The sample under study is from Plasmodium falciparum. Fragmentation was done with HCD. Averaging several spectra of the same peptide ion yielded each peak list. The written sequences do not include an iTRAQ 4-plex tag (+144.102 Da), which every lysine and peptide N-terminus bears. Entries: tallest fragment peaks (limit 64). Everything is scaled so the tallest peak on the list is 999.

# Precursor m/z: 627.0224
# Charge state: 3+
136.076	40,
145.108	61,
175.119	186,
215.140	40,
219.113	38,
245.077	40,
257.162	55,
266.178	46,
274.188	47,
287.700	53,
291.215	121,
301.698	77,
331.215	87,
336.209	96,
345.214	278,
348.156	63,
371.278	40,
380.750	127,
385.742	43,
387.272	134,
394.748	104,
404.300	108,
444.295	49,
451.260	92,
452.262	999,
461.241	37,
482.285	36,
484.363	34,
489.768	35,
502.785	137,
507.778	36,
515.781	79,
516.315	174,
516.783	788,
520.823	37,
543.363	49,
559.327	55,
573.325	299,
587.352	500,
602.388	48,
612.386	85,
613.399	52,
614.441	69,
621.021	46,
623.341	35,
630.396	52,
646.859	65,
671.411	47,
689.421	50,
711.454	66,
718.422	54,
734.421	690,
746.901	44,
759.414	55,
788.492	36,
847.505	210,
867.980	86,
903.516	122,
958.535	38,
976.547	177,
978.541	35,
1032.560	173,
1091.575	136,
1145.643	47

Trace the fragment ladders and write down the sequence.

Since the precursor at m/z 627.0224 has charge 3+, its neutral mass is 1878.045 Da.

y ladder, starting at 19.018 for water plus a proton, read from the C-terminus:
y1 175.119: +156.101 = R
y2 274.188: +99.069 = V
y3 387.272: +113.084 = L/I
y4 516.315: +129.043 = E
y5 587.352: +71.037 = A
y6 734.421: +147.069 = F
y7 847.505: +113.084 = L/I
y8 976.547: +129.042 = E
y9 1091.575: +115.028 = D
Going from the last y ion to the whole peptide (MH+): 787.48 = a gap, left open

Reading the b ions from the N-terminus, with a proton (1.007) as the start:
b 602.388: +601.381 = a gap, left open
b 689.421: +87.033 = S
b 788.492: +99.071 = V
b 903.516: +115.024 = D
b 1032.560: +129.044 = E
b 1145.643: +113.083 = L/I

Sequence with mass gaps: {601.381}SVDELFAELVR. Read L as L or I.

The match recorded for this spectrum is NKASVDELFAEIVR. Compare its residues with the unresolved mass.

[iTRAQ4plex]-NK[iTRAQ4plex]A accounts for the 601.381 gap (calc. 601.379).
Total: 1878.045 Da calculated, 1878.045 Da from the precursor.

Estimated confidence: 99%
Marked peaks: 145.108 -> tag ion, 175.119 -> y1, 219.113 -> FA internal, 245.077 -> DE internal, 257.162 -> y2-NH3, 266.178 -> b2++, 274.188 -> y2, 301.698 -> b3++, 336.209 -> b4-H2O++, 345.214 -> b4++, 348.156 -> FAE internal, 385.742 -> b5-H2O++, 387.272 -> y3, 394.748 -> b5++, 452.262 -> b6++, 461.241 -> ELFA internal, 507.778 -> b7-H2O++, 516.315 -> y4, 516.783 -> b7++, 573.325 -> b8++, 587.352 -> y5, 602.388 -> b3, 621.021 -> parent-H2O+++, 646.859 -> b9++, 671.411 -> b4-H2O, 689.421 -> b4, 734.421 -> y6, 746.901 -> b11++, 788.492 -> b5, 847.505 -> y7, 903.516 -> b6, 958.535 -> y8-H2O, 976.547 -> y8, 1032.560 -> b7, 1091.575 -> y9, 1145.643 -> b8